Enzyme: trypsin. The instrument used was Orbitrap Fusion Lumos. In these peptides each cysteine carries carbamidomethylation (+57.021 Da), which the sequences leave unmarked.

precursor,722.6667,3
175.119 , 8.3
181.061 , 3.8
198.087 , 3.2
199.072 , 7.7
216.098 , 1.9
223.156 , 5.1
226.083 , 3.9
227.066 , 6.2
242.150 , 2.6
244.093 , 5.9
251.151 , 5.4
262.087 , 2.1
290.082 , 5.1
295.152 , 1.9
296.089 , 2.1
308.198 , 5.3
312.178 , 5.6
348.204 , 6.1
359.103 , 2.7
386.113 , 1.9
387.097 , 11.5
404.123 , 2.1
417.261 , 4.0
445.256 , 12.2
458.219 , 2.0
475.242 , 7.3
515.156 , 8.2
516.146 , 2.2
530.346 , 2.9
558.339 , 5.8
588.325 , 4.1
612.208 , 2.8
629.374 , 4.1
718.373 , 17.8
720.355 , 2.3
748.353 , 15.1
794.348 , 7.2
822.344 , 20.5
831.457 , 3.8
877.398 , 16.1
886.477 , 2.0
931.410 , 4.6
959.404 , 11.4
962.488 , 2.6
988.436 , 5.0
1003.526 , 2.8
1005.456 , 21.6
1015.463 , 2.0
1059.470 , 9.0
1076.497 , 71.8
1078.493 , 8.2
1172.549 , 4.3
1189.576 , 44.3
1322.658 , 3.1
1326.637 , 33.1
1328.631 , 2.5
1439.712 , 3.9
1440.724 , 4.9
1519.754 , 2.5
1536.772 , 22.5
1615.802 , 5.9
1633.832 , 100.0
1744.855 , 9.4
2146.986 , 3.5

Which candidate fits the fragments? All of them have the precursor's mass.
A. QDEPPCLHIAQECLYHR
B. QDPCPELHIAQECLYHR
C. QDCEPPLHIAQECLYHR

C, sequence QDCEPPLHIAQECLYHR.

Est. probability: 0.99
Ions assigned: y1 175.119 | a2 216.098 | LH-CO internal 223.156 | b2-H2O 226.083 | b2-NH3 227.066 | b2 244.093 | LH internal 251.151 | CE-CO internal 262.087 | CE internal 290.082 | y2-NH3 295.152 | PPL internal 308.198 | y2 312.178 | PLH internal 348.204 | b3-H2O 386.113 | b3-NH3 387.097 | b3 404.123 | PPLH internal 445.256 | y3-NH3 458.219 | y3 475.242 | b4-H2O 515.156 | b4-NH3 516.146 | PPLHI internal 558.339 | y4 588.325 | b5-H2O 612.208 | PPLHIA internal 629.374 | y11++ 720.355 | y5 748.353 | b7-H2O 822.344 | y6 877.398 | b8-H2O 959.404 | y7-NH3 988.436 | y7 1005.456 | y8-NH3 1059.470 | y8 1076.497 | y9-NH3 1172.549 | y9 1189.576 | y10 1326.637 | y11 1439.712 | y11 iso1 1440.724 | y12-NH3 1519.754 | y12 1536.772 | y13-H2O 1615.802 | y13 1633.832 | y14-H2O 1744.855